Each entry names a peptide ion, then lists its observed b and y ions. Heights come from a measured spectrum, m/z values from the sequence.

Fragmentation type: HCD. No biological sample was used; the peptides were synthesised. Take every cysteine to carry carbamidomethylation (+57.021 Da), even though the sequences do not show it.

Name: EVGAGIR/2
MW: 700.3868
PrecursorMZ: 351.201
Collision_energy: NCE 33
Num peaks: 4
175.119 22 y1
229.118 2 b2
286.140 1 b3
288.203 100 y2

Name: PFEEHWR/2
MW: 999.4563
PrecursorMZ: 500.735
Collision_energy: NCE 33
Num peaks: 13
175.119 25 y1
245.128 18 b2
314.154 2 y4++
361.198 16 y2
374.171 6 b3
378.675 2 y5++
452.209 14 y6++
498.257 26 y3
503.214 2 b4
627.300 37 y4
640.273 3 b5
756.342 87 y5
903.411 100 y6

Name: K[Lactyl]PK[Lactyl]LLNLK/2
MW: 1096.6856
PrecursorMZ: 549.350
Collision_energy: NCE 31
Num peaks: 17
147.113 100 y1
244.166 10 y4++
260.197 22 y2
298.176 28 b2
362.734 3 b5++
374.240 17 y3
400.766 8 y6++
449.292 87 y7++
487.324 17 y4
498.292 36 b3
600.408 24 y5
611.376 17 b4
724.460 7 b5
800.524 21 y6
838.503 21 b6
897.577 92 y7
951.587 3 b7

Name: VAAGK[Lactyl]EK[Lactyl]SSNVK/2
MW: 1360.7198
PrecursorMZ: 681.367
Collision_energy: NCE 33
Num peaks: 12
147.113 31 y1
171.113 100 b2
242.150 5 b3
360.224 3 y3
447.256 14 y4
534.288 6 y5
596.314 21 y10++
734.404 8 y6
828.446 8 b7
863.447 10 y7
1120.584 4 y9
1191.622 47 y10

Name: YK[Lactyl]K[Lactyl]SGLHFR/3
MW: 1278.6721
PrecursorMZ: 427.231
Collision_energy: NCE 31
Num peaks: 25
175.119 28 y1
230.127 37 y3++
282.655 1 b3++
286.669 8 y4++
315.180 10 y5++
322.187 49 y2
326.171 2 b4++
354.682 2 b5++
358.696 25 y6++
364.187 22 b2
411.224 19 b6++
458.754 100 y7++
459.246 100 y3
479.753 1 b7++
558.812 79 y8++
564.303 8 b3
572.330 7 y4
629.352 36 y5
651.335 1 b4
708.356 4 b5
716.384 74 y6
821.440 2 b6
916.500 12 y7
958.499 1 b7
1116.616 1 y8

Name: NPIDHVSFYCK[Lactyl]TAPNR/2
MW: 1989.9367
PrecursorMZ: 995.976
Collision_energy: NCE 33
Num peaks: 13
175.119 33 y1
212.103 37 b2
289.162 14 y2
325.187 62 b3
386.215 60 y3
440.214 50 b4
457.252 39 y4
558.299 29 y5
577.273 100 b5
676.341 54 b6
758.416 23 y6
763.373 10 b7
1073.505 13 b9

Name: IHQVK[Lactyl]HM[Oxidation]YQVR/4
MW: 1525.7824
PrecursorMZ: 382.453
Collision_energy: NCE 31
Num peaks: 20
175.119 80 y1
251.150 80 b2
274.187 100 y2
283.158 2 y4++
321.501 8 b7+++
356.676 4 y5++
375.855 9 b8+++
379.209 20 b3
402.246 28 y3
408.230 17 b6++
425.205 8 y6++
471.907 27 y10+++
478.277 14 b4
481.747 30 b7++
563.279 4 b8++
565.309 41 y4
678.393 2 b5
712.345 6 y5
815.452 2 b6
962.488 1 b7